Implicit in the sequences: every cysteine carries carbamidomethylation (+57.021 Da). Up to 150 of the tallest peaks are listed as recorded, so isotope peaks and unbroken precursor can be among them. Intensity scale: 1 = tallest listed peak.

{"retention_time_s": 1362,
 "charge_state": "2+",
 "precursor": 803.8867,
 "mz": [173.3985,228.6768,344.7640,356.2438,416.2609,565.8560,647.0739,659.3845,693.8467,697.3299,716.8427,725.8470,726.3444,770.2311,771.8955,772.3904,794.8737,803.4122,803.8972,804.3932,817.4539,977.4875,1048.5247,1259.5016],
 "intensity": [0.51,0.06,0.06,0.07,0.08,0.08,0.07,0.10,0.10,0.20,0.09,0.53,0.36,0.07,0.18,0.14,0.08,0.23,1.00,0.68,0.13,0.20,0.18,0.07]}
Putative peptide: GVGPTM[Oxidation]ACGTGSVAVAR
P(correct): 90%
Mods: oxidation on M6 | Calculated mass: 1605.7603 Da | Error: -0.9 ppm | Cleavages seen: 7 of 16 | Order taken from the database: G1-V2, P4-M6, G9-T10, G11-V13, A14-R17
Annotation: 416.26 y4, 659.38 y7, 693.85 y15-64(2+), 697.33 y14(2+), 716.84 y15-18(2+), 725.85 y15(2+), 726.34 y15(2+)+i, 794.87 p-18(2+), 817.45 y9, 977.49 y10, 1048.52 y11

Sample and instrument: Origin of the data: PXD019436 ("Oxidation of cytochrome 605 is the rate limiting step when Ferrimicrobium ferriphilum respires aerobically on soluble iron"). The sample was taken from Ferrimicrobium acidiphilum DSM 19497. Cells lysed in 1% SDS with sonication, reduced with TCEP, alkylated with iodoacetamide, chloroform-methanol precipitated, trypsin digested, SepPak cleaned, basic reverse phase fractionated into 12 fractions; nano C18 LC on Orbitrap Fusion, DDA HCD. Sample conditions: run type: fraction series; strain: DSM 19497; material: cells; fraction: basic reverse phase fraction 07. Proteolysis: trypsin. Fragment spectra were generated by HCD and measured on Orbitrap Fusion.